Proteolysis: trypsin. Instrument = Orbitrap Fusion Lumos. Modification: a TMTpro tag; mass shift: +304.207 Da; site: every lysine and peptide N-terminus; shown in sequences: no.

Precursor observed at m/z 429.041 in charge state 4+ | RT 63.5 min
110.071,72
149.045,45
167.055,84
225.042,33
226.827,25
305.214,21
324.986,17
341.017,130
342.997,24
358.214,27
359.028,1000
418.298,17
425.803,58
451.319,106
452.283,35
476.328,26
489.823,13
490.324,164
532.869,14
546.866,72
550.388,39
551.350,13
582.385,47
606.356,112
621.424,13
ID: IKELAVK, firm
Modified residues: only the fixed ones | Calculated mass: 1712.1382 Da | Bond coverage: 6 of 6 | Precursor neutral mass: 1712.135 Da
Ion assignments:
110.071,72 <n/a>
149.045,45 <n/a>
167.055,84 <n/a>
225.042,33 <n/a>
226.827,25 <n/a>
305.214,21 <tag ion>
324.986,17 <n/a>
341.017,130 <n/a>
342.997,24 <n/a>
358.214,27 <n/a>
359.028,1000 <n/a>
418.298,17 <b1>
425.803,58 <b2++>
451.319,106 <y1>
452.283,35 <n/a>
476.328,26 <n/a>
489.823,13 <n/a>
490.324,164 <b3++>
532.869,14 <n/a>
546.866,72 <b4++>
550.388,39 <y2>
551.350,13 <n/a>
582.385,47 <b5++>
606.356,112 <n/a>
621.424,13 <y3>